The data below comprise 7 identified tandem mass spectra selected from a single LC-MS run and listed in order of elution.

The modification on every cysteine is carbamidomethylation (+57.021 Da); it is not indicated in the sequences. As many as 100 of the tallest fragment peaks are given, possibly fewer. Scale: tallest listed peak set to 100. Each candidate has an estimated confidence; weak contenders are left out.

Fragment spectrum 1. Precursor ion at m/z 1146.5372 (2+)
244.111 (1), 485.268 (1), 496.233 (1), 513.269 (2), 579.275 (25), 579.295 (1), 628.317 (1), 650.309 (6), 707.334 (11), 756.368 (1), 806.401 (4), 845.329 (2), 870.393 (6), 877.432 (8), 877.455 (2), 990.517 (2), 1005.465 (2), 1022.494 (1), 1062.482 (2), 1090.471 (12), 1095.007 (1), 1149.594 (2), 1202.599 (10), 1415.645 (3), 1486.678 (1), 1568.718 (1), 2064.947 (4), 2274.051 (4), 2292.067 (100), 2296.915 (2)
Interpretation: NIGDINQDGYPDIAVGAPYDGK
Confidence: good, 90%
Alternative assignments: none in contention
Molecular formula: C100H150N26O36; Calculated mass: 2291.0706 Da; Mass error: -4.7 ppm; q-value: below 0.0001; Protein match: Integrin alpha-6 (ITGA6, E1BFQ6)
Peak identities:
579.28: y5+
650.31: y6+
707.33: y7+
806.40: y8+
877.43: y9+
990.52: y10+
1202.60: y12+
2064.95: y20+
513.27: b5+
870.39: b8+
1090.47: b10+
1415.65: b13+
1486.68: b14+
496.23: b5-NH3+
1568.72: b15-NH3+
485.27: a5+
1062.48: a10+
2292.07: precursor+

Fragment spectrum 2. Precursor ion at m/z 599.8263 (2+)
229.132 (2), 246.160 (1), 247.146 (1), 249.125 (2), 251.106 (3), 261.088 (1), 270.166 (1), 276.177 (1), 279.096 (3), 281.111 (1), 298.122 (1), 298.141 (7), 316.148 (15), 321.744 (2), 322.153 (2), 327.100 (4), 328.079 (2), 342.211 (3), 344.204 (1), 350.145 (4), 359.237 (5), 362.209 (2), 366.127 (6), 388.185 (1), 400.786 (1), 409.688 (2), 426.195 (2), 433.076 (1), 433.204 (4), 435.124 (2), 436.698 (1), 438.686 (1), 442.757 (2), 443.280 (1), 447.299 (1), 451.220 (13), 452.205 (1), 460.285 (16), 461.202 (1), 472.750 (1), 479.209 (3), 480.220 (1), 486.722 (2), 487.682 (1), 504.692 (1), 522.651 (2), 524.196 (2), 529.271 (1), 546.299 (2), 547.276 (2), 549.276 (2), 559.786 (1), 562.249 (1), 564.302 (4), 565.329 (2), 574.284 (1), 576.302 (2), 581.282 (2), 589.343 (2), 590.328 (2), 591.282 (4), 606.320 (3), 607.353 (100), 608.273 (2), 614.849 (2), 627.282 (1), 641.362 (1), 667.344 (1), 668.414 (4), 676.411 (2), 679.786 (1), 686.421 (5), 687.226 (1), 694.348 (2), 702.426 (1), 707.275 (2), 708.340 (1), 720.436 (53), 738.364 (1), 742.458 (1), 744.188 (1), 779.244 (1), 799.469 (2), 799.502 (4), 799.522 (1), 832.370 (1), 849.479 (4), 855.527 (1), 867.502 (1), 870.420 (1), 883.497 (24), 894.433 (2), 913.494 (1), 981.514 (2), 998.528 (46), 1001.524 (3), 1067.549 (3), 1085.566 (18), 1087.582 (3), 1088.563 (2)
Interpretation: LSDYLFTLAR
Confidence: firm, 99%
Alternative assignments: none in contention
Molecular formula: C56H87N13O16; Calculated mass: 1197.6394 Da; Mass error: -1.1 ppm; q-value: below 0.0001; Protein match: Corrinoid adenosyltransferase MMAB (MMAB, Q58D49)
Peak identities:
359.24: y3+
460.29: y4+
607.35: y5+
720.44: y6+
883.50: y7+
998.53: y8+
1085.57: y9+
316.15: b3+
479.21: b4+
229.13: y2-NH3+
342.21: y3-NH3+
589.34: y5-H2O+
590.33: y5-NH3+
702.43: y6-H2O+
1067.55: y9-H2O+
298.14: b3-H2O+
461.20: b4-H2O+
574.28: b5-H2O+
279.10: internal-DY
366.13: internal-SDY

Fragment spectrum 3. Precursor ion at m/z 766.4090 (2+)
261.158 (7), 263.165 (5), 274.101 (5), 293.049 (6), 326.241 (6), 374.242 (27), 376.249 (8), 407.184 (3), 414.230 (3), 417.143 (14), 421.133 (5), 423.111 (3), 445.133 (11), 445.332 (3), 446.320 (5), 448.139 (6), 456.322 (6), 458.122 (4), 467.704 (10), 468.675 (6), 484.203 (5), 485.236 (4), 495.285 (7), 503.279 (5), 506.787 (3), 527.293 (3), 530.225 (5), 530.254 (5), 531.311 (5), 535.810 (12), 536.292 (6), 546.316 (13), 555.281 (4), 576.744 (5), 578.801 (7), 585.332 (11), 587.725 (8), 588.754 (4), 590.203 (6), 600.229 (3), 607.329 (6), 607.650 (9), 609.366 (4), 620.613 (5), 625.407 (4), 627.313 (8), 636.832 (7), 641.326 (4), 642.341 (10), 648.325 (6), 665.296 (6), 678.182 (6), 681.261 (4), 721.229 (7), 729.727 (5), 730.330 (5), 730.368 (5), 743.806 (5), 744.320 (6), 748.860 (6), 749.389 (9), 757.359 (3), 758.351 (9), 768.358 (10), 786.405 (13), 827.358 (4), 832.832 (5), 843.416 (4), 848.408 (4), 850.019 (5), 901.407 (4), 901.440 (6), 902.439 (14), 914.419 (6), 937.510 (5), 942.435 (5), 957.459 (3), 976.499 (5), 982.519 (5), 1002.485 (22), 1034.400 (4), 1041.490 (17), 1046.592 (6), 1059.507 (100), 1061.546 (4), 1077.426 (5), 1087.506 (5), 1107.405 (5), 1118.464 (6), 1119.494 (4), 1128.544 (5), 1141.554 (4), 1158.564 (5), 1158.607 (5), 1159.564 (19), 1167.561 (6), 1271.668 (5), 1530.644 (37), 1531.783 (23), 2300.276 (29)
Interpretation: LFLVGTDSNPLEAR
Confidence: firm, 99%
Alternative assignments: none in contention
Molecular formula: C68H110N18O22; Calculated mass: 1530.8042 Da; Mass error: -0.5 ppm; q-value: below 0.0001; Protein match: Hexosyltransferase (B3GNT3, A4IFK5)
Peak identities:
585.33: y5+
786.41: y7+
901.44: y8+
1002.49: y9+
1059.51: y10+
530.25: y10++
1158.56: y11+
1271.67: y12+
261.16: b2+
374.24: b3+
1041.49: y10-H2O+
1141.55: y11-NH3+
274.10: internal-GTD

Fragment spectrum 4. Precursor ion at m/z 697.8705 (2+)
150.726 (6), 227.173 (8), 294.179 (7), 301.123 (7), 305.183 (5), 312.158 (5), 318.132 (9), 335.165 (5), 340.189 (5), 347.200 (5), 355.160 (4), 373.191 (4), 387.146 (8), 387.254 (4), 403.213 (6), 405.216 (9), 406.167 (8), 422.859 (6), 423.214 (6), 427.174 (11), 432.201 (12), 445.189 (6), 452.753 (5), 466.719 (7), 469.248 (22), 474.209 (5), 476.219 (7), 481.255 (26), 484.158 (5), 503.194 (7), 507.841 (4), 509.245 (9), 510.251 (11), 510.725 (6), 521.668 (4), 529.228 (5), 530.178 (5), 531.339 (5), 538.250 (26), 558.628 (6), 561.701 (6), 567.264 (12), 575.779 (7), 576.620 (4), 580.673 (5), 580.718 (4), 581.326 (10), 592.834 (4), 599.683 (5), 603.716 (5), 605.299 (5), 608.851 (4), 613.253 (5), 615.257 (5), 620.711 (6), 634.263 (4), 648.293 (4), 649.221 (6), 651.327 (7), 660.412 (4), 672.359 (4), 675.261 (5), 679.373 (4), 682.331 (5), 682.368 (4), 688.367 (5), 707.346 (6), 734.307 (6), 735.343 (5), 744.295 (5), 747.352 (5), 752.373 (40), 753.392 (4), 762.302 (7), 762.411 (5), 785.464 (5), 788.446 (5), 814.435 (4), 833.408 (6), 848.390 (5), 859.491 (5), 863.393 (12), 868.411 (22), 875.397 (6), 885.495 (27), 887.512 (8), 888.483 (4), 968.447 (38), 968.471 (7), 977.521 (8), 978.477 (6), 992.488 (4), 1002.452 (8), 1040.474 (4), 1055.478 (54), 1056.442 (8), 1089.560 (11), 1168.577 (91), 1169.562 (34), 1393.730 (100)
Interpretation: LILSTDTLDEFK
Confidence: firm, 99%
Alternative assignments: none in contention
Molecular formula: C63H103N13O22; Calculated mass: 1393.7341 Da; Mass error: -5.5 ppm; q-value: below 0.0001; Protein match: Ubiquinol-cytochrome c reductase complex assembly factor 2 (UQCC2, Q3SZ13)
Peak identities:
294.18: y2+
423.21: y3+
538.25: y4+
651.33: y5+
752.37: y6+
968.45: y8+
1055.48: y9+
1168.58: y10+
227.17: b2+
735.34: y6-NH3+
476.22: y8-NH3++
575.78: y10-H2O++
445.19: internal-DTLD

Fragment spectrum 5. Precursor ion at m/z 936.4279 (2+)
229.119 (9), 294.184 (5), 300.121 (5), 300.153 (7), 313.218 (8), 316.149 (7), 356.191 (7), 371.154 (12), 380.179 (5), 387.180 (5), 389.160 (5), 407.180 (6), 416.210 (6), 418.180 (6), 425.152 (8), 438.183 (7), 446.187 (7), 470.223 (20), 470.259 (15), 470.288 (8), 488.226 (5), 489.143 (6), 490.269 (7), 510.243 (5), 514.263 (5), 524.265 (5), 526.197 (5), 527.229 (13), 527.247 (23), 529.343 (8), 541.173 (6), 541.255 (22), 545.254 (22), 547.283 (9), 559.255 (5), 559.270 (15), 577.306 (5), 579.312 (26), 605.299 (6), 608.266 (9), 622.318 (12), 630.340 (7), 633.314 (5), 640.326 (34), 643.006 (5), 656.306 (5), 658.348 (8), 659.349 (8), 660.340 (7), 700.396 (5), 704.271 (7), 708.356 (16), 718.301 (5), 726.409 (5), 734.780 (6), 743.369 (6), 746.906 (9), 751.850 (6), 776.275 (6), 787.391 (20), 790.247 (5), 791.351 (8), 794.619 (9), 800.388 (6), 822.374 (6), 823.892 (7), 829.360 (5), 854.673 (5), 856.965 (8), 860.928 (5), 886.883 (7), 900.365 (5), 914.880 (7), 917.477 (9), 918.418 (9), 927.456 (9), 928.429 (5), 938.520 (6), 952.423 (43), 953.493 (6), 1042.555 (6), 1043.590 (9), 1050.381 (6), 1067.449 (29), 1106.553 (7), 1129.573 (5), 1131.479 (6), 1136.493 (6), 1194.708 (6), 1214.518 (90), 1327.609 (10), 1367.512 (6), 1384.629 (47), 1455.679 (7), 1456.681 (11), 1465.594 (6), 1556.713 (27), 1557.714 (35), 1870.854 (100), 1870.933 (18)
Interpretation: VESTAGIFDDEEGDLFK
Confidence: firm, 99%
Alternative assignments: none in contention
Molecular formula: C82H122N18O32; Calculated mass: 1870.8473 Da; Mass error: -3.2 ppm; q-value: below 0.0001; Protein match: WASH complex subunit 2A (WASHC2A, F1MTG3)
Peak identities:
294.18: y2+
579.31: y5+
708.36: y6+
952.42: y8+
1067.45: y9+
1214.52: y10+
1327.61: y11+
1384.63: y12+
1455.68: y13+
1556.71: y14+
822.37: y15++
886.88: y16++
229.12: b2+
316.15: b3+
488.23: b5+
545.25: b6+
658.35: b7+
1465.59: b14+
470.22: b5-H2O+
527.25: b6-H2O+
640.33: b7-H2O+
787.39: b8-H2O+
489.14: internal-DDEE
1456.68: y13+ iso1
1557.71: y14+ iso1

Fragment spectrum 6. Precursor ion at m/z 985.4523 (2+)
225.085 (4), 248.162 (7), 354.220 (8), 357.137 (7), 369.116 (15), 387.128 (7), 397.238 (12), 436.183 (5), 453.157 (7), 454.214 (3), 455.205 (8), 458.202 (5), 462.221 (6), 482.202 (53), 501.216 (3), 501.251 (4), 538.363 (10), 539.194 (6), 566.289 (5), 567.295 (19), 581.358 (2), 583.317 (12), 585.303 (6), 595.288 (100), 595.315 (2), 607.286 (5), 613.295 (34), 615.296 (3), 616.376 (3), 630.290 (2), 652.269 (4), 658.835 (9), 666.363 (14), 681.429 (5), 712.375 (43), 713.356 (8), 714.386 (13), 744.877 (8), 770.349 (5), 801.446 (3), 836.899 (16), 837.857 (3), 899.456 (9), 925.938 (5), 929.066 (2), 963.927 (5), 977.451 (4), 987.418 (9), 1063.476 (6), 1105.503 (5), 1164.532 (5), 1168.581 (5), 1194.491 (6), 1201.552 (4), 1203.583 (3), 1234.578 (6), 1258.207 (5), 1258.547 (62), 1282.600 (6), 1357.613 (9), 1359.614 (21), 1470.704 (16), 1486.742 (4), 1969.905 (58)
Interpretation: EPCLLVPEDFYEETTK
Confidence: good, 90%
Alternative assignments: none in contention
Molecular formula: C88H132N18O31S; Calculated mass: 1968.9027 Da; Mass error: -6.4 ppm; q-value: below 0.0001; Protein match: NACHT, LRR and PYD domains-containing protein 9 (NLRP9, Q288C4)
Peak identities:
248.16: y2+
607.29: y5+
770.35: y6+
1258.55: y10+
1357.61: y11+
1470.70: y12+
387.13: b3+
613.30: b5+
712.38: b6+
369.12: b3-H2O+
482.20: b4-H2O+
595.29: b5-H2O+
585.30: a5+
1969.91: precursor+

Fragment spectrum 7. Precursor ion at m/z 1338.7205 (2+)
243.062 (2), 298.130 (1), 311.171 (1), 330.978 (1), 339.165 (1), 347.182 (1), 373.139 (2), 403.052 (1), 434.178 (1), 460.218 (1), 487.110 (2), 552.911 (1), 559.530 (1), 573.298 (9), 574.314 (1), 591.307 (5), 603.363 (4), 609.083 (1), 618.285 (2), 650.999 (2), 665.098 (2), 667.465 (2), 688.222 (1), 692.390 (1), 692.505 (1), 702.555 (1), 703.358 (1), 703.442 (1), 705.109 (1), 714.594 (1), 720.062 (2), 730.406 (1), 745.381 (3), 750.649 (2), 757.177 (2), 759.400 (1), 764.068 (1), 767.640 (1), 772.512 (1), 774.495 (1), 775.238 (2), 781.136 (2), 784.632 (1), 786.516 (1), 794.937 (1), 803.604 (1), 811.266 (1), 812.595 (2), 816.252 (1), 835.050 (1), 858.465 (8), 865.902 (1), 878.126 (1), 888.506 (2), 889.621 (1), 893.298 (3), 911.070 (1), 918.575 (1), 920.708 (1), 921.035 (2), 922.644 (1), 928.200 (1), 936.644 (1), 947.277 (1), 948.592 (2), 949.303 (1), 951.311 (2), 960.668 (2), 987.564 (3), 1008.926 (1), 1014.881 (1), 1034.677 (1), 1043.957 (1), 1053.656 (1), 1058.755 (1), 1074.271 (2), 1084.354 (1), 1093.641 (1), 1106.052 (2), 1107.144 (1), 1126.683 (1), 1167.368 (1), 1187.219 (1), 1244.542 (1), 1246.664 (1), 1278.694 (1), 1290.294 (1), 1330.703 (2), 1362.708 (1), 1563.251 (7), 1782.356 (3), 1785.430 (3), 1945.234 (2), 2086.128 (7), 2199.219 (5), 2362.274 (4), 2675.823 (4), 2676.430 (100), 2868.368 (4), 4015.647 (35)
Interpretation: SVGAYLPAVFEEVLDVVDAVILTEK
Confidence: good, 90%
Alternative assignments: none in contention
Molecular formula: C124H198N26O39; Calculated mass: 2675.4310 Da; Mass error: -1.7 ppm; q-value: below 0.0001; Protein match: Major vault protein (MVP, Q3SYU9)
Peak identities:
603.36: y5+
888.51: y8+
987.56: y9+
2086.13: y19+
2199.22: y20+
2362.27: y21+
591.31: b6+
759.40: b8+
858.47: b9+
1362.71: b13+
460.22: b5-H2O+
573.30: b6-H2O+
2676.43: precursor+

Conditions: Source organism: Bos taurus. The study compares the proteome of bovine embryos developed in vivo (recovered from superovulated, inseminated donors) with embryos produced in vitro, to assess the maternal contribution to early development. Pools of 4 grade-1 embryos at five stages (4-6 cell, 8-12 cell, morula, compact morula, blastocyst) were analysed by label-free quantitative nanoLC-MS/MS, with 3-4 pools per origin and stage. Experimental condition: material: pool of 4 embryos; time: 8-12 cell stage. Cleavage enzyme: trypsin. The experiment used timsTOF as its mass spectrometer.